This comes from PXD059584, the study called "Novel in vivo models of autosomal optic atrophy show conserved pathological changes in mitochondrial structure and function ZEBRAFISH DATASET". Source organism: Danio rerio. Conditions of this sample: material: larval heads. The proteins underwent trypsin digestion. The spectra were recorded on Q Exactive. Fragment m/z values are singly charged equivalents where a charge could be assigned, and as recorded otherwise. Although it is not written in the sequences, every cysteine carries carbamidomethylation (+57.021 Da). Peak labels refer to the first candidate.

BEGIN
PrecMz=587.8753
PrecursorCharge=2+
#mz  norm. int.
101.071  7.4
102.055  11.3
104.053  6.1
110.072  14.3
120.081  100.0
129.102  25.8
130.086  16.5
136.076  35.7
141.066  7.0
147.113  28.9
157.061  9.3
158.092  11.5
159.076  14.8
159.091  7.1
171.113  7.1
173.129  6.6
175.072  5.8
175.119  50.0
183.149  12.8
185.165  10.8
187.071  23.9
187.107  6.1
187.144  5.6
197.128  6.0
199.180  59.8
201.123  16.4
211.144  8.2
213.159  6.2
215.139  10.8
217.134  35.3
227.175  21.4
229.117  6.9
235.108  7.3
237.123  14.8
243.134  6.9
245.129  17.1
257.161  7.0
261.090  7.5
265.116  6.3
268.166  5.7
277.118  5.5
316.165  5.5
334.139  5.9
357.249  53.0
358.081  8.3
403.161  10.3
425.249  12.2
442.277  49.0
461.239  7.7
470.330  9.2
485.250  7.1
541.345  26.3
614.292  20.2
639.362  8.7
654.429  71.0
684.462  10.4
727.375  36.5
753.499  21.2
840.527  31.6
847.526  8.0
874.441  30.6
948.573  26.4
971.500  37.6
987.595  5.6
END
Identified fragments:
- y_1, 147.113
- y_3, 357.249
- y_4, 470.330
- y_6, 684.462
- y_7, 847.526
- y_8, 948.573
- b_2, 227.175
- y_1-H2O, 129.102
- y_1-NH3, 130.086
- a_2, 199.180
- Y immonium, 136.076
Interpretation: LITYTIIPLK [0.99]
Chemical formula: C58H99N11O14
Monoisotopic mass: 1173.7373 Da
Error: -1.1 ppm
Explained intensity: 25%
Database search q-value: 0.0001
Neutral mass: 1173.736 Da
Order not shown by the fragments: T5-I6, P8-L9